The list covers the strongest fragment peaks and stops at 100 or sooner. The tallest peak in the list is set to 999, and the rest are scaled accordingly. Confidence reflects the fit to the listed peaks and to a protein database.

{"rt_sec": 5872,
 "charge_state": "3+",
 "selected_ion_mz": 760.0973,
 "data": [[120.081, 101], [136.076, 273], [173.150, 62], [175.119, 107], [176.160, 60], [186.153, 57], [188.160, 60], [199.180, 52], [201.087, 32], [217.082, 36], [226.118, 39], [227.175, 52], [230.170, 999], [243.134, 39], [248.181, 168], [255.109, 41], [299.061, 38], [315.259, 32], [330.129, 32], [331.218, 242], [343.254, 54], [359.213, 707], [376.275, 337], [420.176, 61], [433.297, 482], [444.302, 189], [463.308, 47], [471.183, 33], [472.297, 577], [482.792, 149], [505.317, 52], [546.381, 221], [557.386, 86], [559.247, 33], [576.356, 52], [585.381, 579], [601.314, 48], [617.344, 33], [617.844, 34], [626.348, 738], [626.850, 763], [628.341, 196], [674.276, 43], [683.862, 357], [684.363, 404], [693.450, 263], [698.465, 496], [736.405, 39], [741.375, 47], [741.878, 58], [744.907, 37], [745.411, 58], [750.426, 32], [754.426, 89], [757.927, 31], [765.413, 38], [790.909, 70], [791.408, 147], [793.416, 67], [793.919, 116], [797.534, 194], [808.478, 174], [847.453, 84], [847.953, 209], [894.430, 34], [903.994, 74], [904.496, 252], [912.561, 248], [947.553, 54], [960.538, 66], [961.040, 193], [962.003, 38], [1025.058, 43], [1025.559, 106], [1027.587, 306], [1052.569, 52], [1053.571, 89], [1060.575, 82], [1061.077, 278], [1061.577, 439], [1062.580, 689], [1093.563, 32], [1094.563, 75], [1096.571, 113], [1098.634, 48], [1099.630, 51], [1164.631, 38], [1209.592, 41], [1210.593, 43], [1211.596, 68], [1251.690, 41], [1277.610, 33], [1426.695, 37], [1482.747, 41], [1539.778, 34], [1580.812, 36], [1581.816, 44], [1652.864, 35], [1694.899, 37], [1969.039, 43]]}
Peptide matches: {"(+229.16)-EIILVDDASERDFLGK(+229.16)": "firm"}
Elemental formula: C96[13C]8H170N22[15N]2O32 | Calculated mass: 2277.2622 Da | Error: +3.4 ppm | Intensity explained: 65% | Backbone bonds with an ion: 14 of 15 | Protein's organism: Drosophila melanogaster | Neutral mass: 2277.270 Da | Stretches of unproven order: S9-E10
Fragment matches: 230.170 (whole tag); 626.850 (y9^2+i); 626.348 (y9^2); 359.213 (b1); 585.381 (b3); 472.297 (b2); 698.465 (b4); 433.297 (y2); 684.363 (y10^2+i); 683.862 (y10^2); 376.275 (y1); 1027.587 (b7); 693.450 (y4); 912.561 (b6); 331.218 (a1); 546.381 (y3); 797.534 (b5); 444.302 (a2); 808.478 (y5); 482.792 (y6^2); 793.919 (b12^2+i); 120.081 (imm. F); 754.426 (parent-NH3^3); 557.386 (a3); 847.453 (y13^2); 903.994 (y14^2); 790.909 (y12^2); 793.416 (b12^2); 960.538 (y15^2); 741.878 (y11^2+i); 947.553 (y6-NH3); 227.175 (int. II); 199.180 (int. II-CO); 1099.630 (b8+i); 1098.634 (b8); 741.375 (y11^2); 1581.816 (y12+i); 1251.690 (y9); 217.082 (int. SE); 1580.812 (y12); 617.844 (y9-H2O^2+i); 617.344 (y9-H2O^2); 330.129 (int. VDD)

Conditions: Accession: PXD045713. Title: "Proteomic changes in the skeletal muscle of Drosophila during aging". This sample is of Drosophila melanogaster origin. Sample details: run type: fraction series; strain: w1118; material: thorax (skeletal muscle), male; mixed conditions: age 1 week and 8 weeks; fraction: 13. Proteolytic enzyme: trypsin. Instrument: Orbitrap Fusion, HCD.